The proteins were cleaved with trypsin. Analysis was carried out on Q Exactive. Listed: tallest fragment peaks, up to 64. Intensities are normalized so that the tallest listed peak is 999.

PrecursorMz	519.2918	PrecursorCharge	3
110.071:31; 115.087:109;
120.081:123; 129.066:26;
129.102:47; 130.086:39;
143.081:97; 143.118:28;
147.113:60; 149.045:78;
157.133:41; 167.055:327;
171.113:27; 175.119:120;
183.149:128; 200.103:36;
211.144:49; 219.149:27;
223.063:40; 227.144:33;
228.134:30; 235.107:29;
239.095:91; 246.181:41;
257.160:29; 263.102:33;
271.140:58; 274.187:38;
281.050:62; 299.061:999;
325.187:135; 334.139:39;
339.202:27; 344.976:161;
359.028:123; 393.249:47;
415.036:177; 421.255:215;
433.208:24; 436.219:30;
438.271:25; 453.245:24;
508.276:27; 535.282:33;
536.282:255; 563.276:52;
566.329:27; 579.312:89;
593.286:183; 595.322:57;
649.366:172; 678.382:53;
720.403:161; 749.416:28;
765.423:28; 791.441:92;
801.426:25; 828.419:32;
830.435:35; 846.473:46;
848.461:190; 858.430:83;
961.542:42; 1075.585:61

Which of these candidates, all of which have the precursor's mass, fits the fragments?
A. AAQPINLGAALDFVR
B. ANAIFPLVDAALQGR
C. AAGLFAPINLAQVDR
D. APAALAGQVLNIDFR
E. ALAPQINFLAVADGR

A; AAQPINLGAALDFVR. The b and y ions that match come to 15 for A, 1 for B, 3 for C, 1 for D and 3 for E.

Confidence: very strong
Fragment ions: 175.12 (y1), 274.19 (y2), 421.26 (y3), 536.28 (y4), 649.37 (y5), 325.19 (y5++), 720.40 (y6), 791.44 (y7), 848.46 (y8), 961.54 (y9), 1075.59 (y10), 143.08 (b2), 271.14 (b3), 595.32 (b6), 765.42 (b8), 257.16 (y2-NH3), 115.09 (a2), 200.10 (int GAA), 339.20 (int QPI), 438.27 (int PINL), 453.25 (int QPIN), 566.33 (int PINLGA), 120.08 (immonium F)